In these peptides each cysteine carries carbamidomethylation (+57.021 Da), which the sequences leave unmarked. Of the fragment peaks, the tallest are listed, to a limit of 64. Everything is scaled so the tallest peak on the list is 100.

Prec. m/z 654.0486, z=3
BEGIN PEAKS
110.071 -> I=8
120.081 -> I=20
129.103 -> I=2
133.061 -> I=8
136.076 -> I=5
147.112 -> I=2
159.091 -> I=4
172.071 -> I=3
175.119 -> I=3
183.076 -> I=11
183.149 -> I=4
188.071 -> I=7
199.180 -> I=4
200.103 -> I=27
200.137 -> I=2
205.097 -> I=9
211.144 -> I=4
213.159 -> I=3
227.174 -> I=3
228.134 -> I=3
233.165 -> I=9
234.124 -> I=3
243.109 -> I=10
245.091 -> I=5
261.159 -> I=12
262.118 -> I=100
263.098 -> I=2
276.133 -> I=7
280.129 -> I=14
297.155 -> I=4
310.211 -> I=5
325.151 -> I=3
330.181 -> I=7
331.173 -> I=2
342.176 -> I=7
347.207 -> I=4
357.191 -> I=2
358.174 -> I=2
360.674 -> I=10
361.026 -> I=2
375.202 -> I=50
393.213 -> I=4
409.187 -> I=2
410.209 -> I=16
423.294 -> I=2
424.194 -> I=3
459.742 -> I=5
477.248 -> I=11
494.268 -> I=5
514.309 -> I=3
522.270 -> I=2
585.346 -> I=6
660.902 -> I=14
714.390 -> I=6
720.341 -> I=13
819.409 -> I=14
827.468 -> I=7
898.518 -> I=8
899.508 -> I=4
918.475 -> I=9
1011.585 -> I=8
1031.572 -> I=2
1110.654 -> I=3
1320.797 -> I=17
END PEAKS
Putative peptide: AQVNGAVPLVIALEAPNKR
Posterior probability: 99%
Elemental formula: C87H150N26O25 | Monoisotopic mass: 1959.1265 Da | Precursor mass error: -1.3 ppm | Cleavages seen: 9 of 18 | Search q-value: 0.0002 | Observed mass: 1959.124 Da
Peaks accounted for:
BEGIN PEAKS
110.071 -> I=8 <?>
120.081 -> I=20 <?>
129.103 -> I=2 <?>
133.061 -> I=8 <?>
136.076 -> I=5 <?>
147.112 -> I=2 <?>
159.091 -> I=4 <?>
172.071 -> I=3 <?>
175.119 -> I=3 <y1+>
183.076 -> I=11 <b2-NH3+>
183.149 -> I=4 <?>
188.071 -> I=7 <?>
199.180 -> I=4 <?>
200.103 -> I=27 <b2+>
200.137 -> I=2 <?>
205.097 -> I=9 <?>
211.144 -> I=4 <?>
213.159 -> I=3 <?>
227.174 -> I=3 <?>
228.134 -> I=3 <int GAV>
233.165 -> I=9 <?>
234.124 -> I=3 <?>
243.109 -> I=10 <int NGA>
245.091 -> I=5 <?>
261.159 -> I=12 <?>
262.118 -> I=100 <?>
263.098 -> I=2 <?>
276.133 -> I=7 <?>
280.129 -> I=14 <?>
297.155 -> I=4 <?>
310.211 -> I=5 <int VPL>
325.151 -> I=3 <?>
330.181 -> I=7 <?>
331.173 -> I=2 <?>
342.176 -> I=7 <int QVN>
347.207 -> I=4 <?>
357.191 -> I=2 <?>
358.174 -> I=2 <?>
360.674 -> I=10 <?>
361.026 -> I=2 <?>
375.202 -> I=50 <?>
393.213 -> I=4 <?>
409.187 -> I=2 <?>
410.209 -> I=16 <?>
423.294 -> I=2 <int PLVI>
424.194 -> I=3 <?>
459.742 -> I=5 <?>
477.248 -> I=11 <?>
494.268 -> I=5 <?>
514.309 -> I=3 <y4+>
522.270 -> I=2 <?>
585.346 -> I=6 <y5+>
660.902 -> I=14 <y12++>
714.390 -> I=6 <y6+>
720.341 -> I=13 <?>
819.409 -> I=14 <?>
827.468 -> I=7 <y7+>
898.518 -> I=8 <?>
899.508 -> I=4 <?>
918.475 -> I=9 <?>
1011.585 -> I=8 <y9+>
1031.572 -> I=2 <?>
1110.654 -> I=3 <y10+>
1320.797 -> I=17 <y12+>
END PEAKS

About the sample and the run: Peptides were generated by digestion with trypsin. MS2 spectra: HCD, acquired on Q Exactive.